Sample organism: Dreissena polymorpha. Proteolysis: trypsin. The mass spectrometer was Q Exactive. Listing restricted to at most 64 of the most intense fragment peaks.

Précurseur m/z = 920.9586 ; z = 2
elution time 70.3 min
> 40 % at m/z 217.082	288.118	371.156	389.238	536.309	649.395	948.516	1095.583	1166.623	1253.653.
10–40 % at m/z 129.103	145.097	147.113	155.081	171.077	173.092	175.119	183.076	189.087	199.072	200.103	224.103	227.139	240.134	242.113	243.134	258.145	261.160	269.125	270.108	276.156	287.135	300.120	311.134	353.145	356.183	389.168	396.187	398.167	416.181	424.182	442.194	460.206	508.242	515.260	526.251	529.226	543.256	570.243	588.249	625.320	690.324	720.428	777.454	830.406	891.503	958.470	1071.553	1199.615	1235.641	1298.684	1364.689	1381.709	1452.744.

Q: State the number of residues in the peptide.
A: Residue count: 18.

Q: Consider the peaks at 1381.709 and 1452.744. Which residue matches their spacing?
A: A gap of 71.035 fits alanine (A), residue mass 71.037.

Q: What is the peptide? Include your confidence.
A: ATSEAQSAFGNGALFLEK 0.99

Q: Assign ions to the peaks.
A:
- 147.11: y1
- 276.16: y2
- 389.24: y3
- 536.31: y4
- 649.40: y5
- 720.43: y6
- 777.45: y7
- 891.50: y8
- 948.52: y9
- 1095.58: y10
- 1166.62: y11
- 1253.65: y12
- 1381.71: y13
- 1452.74: y14
- 173.09: b2
- 389.17: b4
- 460.21: b5
- 129.10: y1-H2O
- 258.15: y2-H2O
- 1235.64: y12-H2O
- 1364.69: y13-NH3
- 155.08: b2-H2O
- 242.11: b3-H2O
- 371.16: b4-H2O
- 442.19: b5-H2O
- 145.10: a2
- 171.08: int TS-H2O
- 189.09: int TS
- 199.07: int SE-H2O
- 200.10: int AQ
- 217.08: int SE
- 243.13: int LE
- 261.16: int LF
- 269.13: int AQS-H2O
- 270.11: int SEA-H2O
- 287.14: int AQS
- 288.12: int SEA
- 416.18: int SEAQ